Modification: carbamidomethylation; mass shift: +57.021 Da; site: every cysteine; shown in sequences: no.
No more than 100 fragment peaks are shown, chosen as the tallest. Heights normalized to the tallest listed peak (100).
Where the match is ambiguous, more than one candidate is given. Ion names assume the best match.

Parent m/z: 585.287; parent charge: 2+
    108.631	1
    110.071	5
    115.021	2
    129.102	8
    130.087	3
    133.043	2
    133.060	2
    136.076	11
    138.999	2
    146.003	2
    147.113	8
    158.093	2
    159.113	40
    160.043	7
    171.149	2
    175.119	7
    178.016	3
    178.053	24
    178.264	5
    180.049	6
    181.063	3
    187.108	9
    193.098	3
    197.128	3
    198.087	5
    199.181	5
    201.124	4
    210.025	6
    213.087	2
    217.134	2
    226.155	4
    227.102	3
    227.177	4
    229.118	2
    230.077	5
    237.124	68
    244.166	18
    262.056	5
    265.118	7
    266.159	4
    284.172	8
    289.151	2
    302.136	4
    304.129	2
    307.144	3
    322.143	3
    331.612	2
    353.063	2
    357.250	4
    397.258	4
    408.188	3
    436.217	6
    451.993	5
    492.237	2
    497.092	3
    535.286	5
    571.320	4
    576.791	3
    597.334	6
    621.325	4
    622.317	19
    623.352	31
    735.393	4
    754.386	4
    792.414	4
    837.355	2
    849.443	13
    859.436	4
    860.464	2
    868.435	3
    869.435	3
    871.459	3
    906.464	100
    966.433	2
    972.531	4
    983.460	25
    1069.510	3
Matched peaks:
y1 +K: 147.11
y2 +H: 284.17
y3 +L: 397.26
y5 +PE: 623.35
y6 +M: 754.39
y7 +N: 868.44
y8 +D: 983.46
y8^2+: 492.24
b2 +SV: 187.11
b3 +D: 302.14
y1-H2O: 129.10
y1-NH3: 130.09
y2-H2O: 266.16
y8-NH3: 966.43
a2: 159.11
imm(H): 110.07
Possible sequences:
#1 SVDNMPELHK [0.99]
Formula: C49H80N14O17S
Monoisotopic mass: 1168.5547 Da
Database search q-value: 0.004
Source protein: PR domain zinc finger protein 2 (Prdm2, A2A7B5)
Protein positions: 1332-1341
Species: Mus musculus
Observed mass: 1168.559 Da

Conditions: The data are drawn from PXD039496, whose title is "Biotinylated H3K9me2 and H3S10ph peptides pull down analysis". Species sampled: Mus musculus. Sample conditions: strain: EGFP-SSC cell line; material: spermatogonial stem cell lysate; time: 48 h differentiation co-culture; extract: biotin-streptavidin peptide pull-down, on-bead digest. Protein cleavage by trypsin. What were the spectra measured on? Orbitrap Fusion Lumos. Fragment peaks have been charge-reduced to 1+ wherever their charge could be determined.